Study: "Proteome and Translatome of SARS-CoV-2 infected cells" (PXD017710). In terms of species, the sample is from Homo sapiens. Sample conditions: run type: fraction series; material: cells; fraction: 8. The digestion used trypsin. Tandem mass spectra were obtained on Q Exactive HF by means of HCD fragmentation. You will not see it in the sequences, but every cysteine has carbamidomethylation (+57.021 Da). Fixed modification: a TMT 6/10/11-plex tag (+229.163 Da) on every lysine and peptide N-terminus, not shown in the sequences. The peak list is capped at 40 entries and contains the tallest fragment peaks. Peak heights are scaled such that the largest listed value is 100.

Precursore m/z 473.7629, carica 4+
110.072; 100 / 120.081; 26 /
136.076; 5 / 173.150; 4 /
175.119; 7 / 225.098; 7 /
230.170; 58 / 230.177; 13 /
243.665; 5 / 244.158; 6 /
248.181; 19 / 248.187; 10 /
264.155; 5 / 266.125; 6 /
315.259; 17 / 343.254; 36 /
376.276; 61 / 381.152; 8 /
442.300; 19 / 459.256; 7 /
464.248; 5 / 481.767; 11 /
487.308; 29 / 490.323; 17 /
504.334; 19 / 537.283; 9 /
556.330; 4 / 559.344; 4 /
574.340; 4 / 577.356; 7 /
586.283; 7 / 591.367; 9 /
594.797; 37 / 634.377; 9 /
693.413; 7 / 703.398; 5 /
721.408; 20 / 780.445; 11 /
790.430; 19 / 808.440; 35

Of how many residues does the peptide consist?
It contains 13 residues.

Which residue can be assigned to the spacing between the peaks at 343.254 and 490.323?
Subtraction gives 147.069, which matches the residue mass of phenylalanine (F) (147.068).

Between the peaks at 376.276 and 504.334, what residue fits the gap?
Spacing 128.058 -> glutamine (Q), residue mass 128.059.

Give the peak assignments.
imm H 110.072 | imm F 120.081 | internal-SH 225.098 | cleaved tag 230.170 | y2-NH3++ 244.158 | internal-HQ 266.125 | a1+ 315.259 | b1+ 343.254 | y1+ 376.276 | internal-HQD 381.152 | b7-H2O++ 464.248 | y2-NH3+ 487.308 | b2+ 490.323 | y2+ 504.334 | b8++ 537.283 | b3-H2O+ 559.344 | y3-NH3+ 574.340 | b3+ 577.356 | b9-NH3++ 586.283 | y3+ 591.367 | b9++ 594.797 | b4+ 634.377 | a5+ 693.413 | b5-H2O+ 703.398 | b5+ 721.408 | a6+ 780.445 | b6-H2O+ 790.430 | b6+ 808.440

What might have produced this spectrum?
IFSGSSHQDLSQK 99%

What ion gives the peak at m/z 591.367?
For m/z 591.367, the assignment is y3+: the last 3 residues (SQK), charge 1+.

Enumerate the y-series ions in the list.
y1, y2 and y3.